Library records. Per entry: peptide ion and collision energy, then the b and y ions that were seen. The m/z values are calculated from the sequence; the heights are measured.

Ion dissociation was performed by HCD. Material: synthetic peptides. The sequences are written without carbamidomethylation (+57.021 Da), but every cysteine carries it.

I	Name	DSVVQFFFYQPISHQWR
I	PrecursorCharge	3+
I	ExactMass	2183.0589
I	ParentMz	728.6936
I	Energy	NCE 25
Ion m/z	rel. int.	Ion
175.1190	0.03	y1
203.0663	0.14	b2
302.1347	0.62	b3
357.1775	0.01	y5++
361.1983	0.03	y2
401.2031	0.27	b4
462.2459	0.11	y7++
489.2568	0.03	y3
526.2752	0.03	y8++
529.2617	0.06	b5
607.8069	0.13	y9++
626.3157	0.05	y4
676.3301	0.07	b6
681.3411	0.28	y10++
713.3478	0.09	y5
754.8753	0.58	y11++
823.3985	0.02	b7
826.4318	0.02	y6
828.4095	0.97	y12++
892.4388	1.00	y13++
923.4846	0.47	y7
941.9730	0.84	y14++
970.4669	0.01	b8
991.5072	0.11	y15++
1051.5432	0.09	y8
1133.5303	0.01	b9
1214.6066	0.07	y9
1361.6749	0.04	y10
1508.7433	0.01	y11
1655.8118	0.01	y12
END

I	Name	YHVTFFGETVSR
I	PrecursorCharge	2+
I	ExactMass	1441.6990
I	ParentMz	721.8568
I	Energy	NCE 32
Ion m/z	rel. int.	Ion
175.1190	0.03	y1
262.1510	0.02	y2
301.1295	1.00	b2
361.2194	0.01	y3
400.1979	0.33	b3
462.2671	0.05	y4
501.2456	0.03	b4
591.3097	0.01	y5
640.3251	0.09	y11++
648.3311	0.11	y6
795.3995	0.15	y7
852.4039	0.01	b7
942.4680	0.14	y8
981.4465	0.01	b8
1043.5156	0.50	y9
1082.4941	0.01	b9
1142.5841	0.45	y10
1279.6429	0.01	y11
END

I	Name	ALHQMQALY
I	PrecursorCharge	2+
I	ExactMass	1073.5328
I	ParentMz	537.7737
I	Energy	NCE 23
Ion m/z	rel. int.	Ion
182.0812	0.57	y1
185.1284	0.05	b2
295.1652	0.21	y2
322.1874	0.02	b3
355.1761	0.06	b6++
366.2024	0.03	y3
390.6947	0.40	b7++
447.2367	0.27	b8++
450.2459	0.03	b4
494.2609	0.01	y4
581.2864	0.05	b5
709.3450	0.19	b6
780.3821	1.00	b7
890.4189	0.01	y7
893.4662	0.67	b8
END

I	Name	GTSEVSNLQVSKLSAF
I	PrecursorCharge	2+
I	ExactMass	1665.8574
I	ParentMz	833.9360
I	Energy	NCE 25
Ion m/z	rel. int.	Ion
159.0764	0.21	b2
166.0863	0.36	y1
237.1234	0.47	y2
246.1084	0.02	b3
324.1554	0.32	y3
375.1510	0.30	b4
437.2395	0.22	y4
474.2195	0.42	b5
561.2515	0.14	b6
565.3344	0.39	y5
615.8199	0.10	b12++
646.8641	0.02	y12++
652.3665	1.00	y6
672.3619	0.22	b13++
675.2944	0.08	b7
711.3854	0.04	y13++
715.8779	0.47	b14++
751.4349	0.89	y7
754.9014	0.07	y14++
788.3785	0.30	b8
805.4252	0.03	y15++
879.4935	0.63	y8
916.4371	0.18	b9
992.5775	0.29	y9
1015.5055	0.36	b10
1102.5375	0.14	b11
1106.6205	0.27	y10
1193.6525	0.88	y11
1230.6324	0.13	b12
1292.7208	0.20	y12
1343.7166	0.44	b13
1421.7634	0.01	y13
1430.7485	0.18	b14
1501.7856	0.03	b15
END

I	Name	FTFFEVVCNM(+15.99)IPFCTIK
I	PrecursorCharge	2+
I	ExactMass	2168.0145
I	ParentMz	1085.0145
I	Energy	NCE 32
Ion m/z	rel. int.	Ion
147.1128	0.04	y1
249.1234	0.12	b2
260.1969	0.03	y2
361.2445	0.07	y3
396.1918	0.08	b3
521.2752	0.12	y4
543.2602	0.03	b4
668.3436	0.04	y5
672.3028	0.08	b5
765.3964	1.00	y6
771.3712	0.08	b6
870.4396	0.02	b7
878.4804	0.10	y7
1025.5159	0.04	y8
1139.5587	0.07	y9
1144.5132	0.01	b9
1291.5486	0.03	b10
1299.5894	0.18	y10
1398.6578	0.16	y11
1497.7262	0.06	y12
1626.7688	0.03	y13
END

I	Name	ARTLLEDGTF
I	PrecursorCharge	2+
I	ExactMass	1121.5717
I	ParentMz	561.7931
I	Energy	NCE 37
Ion m/z	rel. int.	Ion
166.0863	1.00	y1
228.1455	0.09	b2
267.1339	0.16	y2
278.1843	0.01	b5++
329.1932	0.09	b3
342.7056	0.01	b6++
400.2191	0.01	b7++
442.2773	0.32	b4
479.2536	0.01	b9++
555.3613	0.50	b5
684.4039	0.43	b6
799.4308	0.70	b7
856.4523	0.49	b8
957.5000	0.11	b9
END

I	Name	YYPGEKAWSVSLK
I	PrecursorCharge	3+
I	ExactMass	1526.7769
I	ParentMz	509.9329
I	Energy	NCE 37
Ion m/z	rel. int.	Ion
147.1128	1.00	y1
260.1969	0.42	y2
327.1339	0.18	b2
347.2289	0.73	y3
446.2973	0.20	y4
459.7740	0.16	y8++
533.3293	0.60	y5
552.8060	0.34	y10++
601.3324	0.89	y11++
719.4086	0.61	y6
790.4457	0.75	y7
918.5407	0.22	y8
1047.5834	0.10	y9
1104.6047	0.24	y10
END

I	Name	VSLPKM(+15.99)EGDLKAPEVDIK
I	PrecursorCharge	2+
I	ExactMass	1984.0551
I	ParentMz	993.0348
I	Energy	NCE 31
Ion m/z	rel. int.	Ion
147.1128	0.15	y1
187.1077	0.10	b2
260.1969	0.48	y2
375.2238	0.26	y3
474.2922	0.14	y4
700.3876	0.89	y6
730.8687	0.06	y13++
771.4247	0.45	y7
794.9162	0.05	y14++
801.4175	0.06	b7
843.4426	1.00	y15++
863.4400	0.23	b16++
899.5197	0.16	y8
899.9846	0.15	y16++
919.9821	0.10	b17++
943.5006	0.10	y17++
973.4659	0.13	b9
1012.6037	0.24	y9
1086.5499	0.09	b10
1184.6521	0.22	y11
1214.6449	0.09	b11
1285.6820	0.14	b12
1313.6947	0.13	y12
END

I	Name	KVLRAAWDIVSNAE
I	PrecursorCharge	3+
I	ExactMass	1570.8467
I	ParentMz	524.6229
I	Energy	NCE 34
Ion m/z	rel. int.	Ion
148.0604	1.00	y1
219.0975	0.27	y2
228.1707	0.01	b2
320.2187	0.01	b6++
333.1405	0.01	y3
341.2547	0.01	b3
413.2583	0.01	b7++
420.1725	0.01	y4
470.7718	0.58	b8++
497.3558	0.01	b4
527.3138	0.74	b9++
576.8480	0.25	b10++
620.3641	0.10	b11++
632.3250	0.01	y6
639.4301	0.03	b6
677.3855	0.08	b12++
712.9041	0.07	b13++
825.5094	0.03	b7
940.5363	0.17	b8
1053.6204	0.12	b9
1152.6888	0.03	b10
1239.7208	0.01	b11
END

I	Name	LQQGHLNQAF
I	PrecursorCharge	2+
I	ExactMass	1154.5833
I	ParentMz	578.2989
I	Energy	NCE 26
Ion m/z	rel. int.	Ion
166.0863	1.00	y1
237.1234	0.34	y2
242.1499	0.54	b2
365.1819	0.11	y3
365.1876	0.11	y6++
396.2116	0.11	b7++
460.2408	0.99	b8++
495.7594	0.89	b9++
521.7569	0.09	y9++
564.2889	0.09	b5
677.3729	0.13	b6
786.3893	0.20	y7
791.4158	0.27	b7
914.4479	0.53	y8
919.4744	0.52	b8
990.5115	0.36	b9
END